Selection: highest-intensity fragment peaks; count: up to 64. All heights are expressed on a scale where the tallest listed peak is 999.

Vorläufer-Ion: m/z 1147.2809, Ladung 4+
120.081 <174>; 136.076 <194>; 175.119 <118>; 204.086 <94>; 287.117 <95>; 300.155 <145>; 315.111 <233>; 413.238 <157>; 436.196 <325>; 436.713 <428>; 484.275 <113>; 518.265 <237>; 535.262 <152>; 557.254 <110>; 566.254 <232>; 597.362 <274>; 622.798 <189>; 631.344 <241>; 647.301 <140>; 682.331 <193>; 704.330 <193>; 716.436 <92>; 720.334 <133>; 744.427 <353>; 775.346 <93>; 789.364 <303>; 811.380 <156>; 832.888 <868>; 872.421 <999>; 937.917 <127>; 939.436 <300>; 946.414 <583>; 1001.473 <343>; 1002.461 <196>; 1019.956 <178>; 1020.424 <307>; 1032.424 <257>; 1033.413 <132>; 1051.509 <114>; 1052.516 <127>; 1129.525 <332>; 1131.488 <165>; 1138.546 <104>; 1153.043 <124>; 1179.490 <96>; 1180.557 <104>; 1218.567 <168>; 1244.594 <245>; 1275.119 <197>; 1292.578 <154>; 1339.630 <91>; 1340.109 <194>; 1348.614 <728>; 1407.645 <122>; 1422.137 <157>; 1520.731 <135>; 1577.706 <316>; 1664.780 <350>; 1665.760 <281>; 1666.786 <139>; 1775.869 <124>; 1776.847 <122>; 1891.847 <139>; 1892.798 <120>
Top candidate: RPSYTN(-nh3)GPQEIYIQQGNGIFGMIFPGC(cam)PSTYQEPQESQQR
Conf.: speculative
Other contenders: RPSYTNGPQ(-nh3)EIYIQQGNGIFGMIFPGC(cam)PSTYQEPQESQQR - speculative; RPSYTNGPQEIYIQQGN(-nh3)GIFGMIFPGC(cam)PSTYQEPQESQQR - speculative
Measured neutral mass: 4585.094 Da
Fragment ions for the first candidate:
120.081 <174> [imm. F]; 136.076 <194> [imm. Y]; 175.119 <118> [y_1]; 204.086 <94> [none]; 287.117 <95> [none]; 300.155 <145> [none]; 315.111 <233> [int(PGC(cam))]; 413.238 <157> [none]; 436.196 <325> [none]; 436.713 <428> [y_7^2]; 484.275 <113> [none]; 518.265 <237> [y_4]; 535.262 <152> [none]; 557.254 <110> [b_10^2]; 566.254 <232> [none]; 597.362 <274> [none]; 622.798 <189> [none]; 631.344 <241> [none]; 647.301 <140> [y_5]; 682.331 <193> [none]; 704.330 <193> [none]; 716.436 <92> [none]; 720.334 <133> [none]; 744.427 <353> [none]; 775.346 <93> [none]; 789.364 <303> [y_13^2]; 811.380 <156> [none]; 832.888 <868> [none]; 872.421 <999> [y_7]; 937.917 <127> [y_16-NH3^2]; 939.436 <300> [none]; 946.414 <583> [y_16^2]; 1001.473 <343> [y_8]; 1002.461 <196> [none]; 1019.956 <178> [y_17^2]; 1020.424 <307> [none]; 1032.424 <257> [none]; 1033.413 <132> [none]; 1051.509 <114> [none]; 1052.516 <127> [none]; 1129.525 <332> [y_9]; 1131.488 <165> [none]; 1138.546 <104> [none]; 1153.043 <124> [none]; 1179.490 <96> [none]; 1180.557 <104> [none]; 1218.567 <168> [none]; 1244.594 <245> [none]; 1275.119 <197> [none]; 1292.578 <154> [y_10]; 1339.630 <91> [b_24-NH3^2]; 1340.109 <194> [none]; 1348.614 <728> [none]; 1407.645 <122> [none]; 1422.137 <157> [none]; 1520.731 <135> [none]; 1577.706 <316> [y_13]; 1664.780 <350> [none]; 1665.760 <281> [none]; 1666.786 <139> [none]; 1775.869 <124> [none]; 1776.847 <122> [none]; 1891.847 <139> [y_16]; 1892.798 <120> [none]

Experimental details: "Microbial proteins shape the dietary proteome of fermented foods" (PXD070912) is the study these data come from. Metaproteomic survey of 17 fermented foods, each analysed in triplicate, to measure how much microbial protein contributes to the food proteome. This subset holds three tempeh runs. Sample conditions: material: tempeh; extract: SDS lysate, S-Trap tryptic peptides. Enzyme used for proteolysis: trypsin. Spectra were acquired by HCD fragmentation; the instrument was Orbitrap Exploris 480.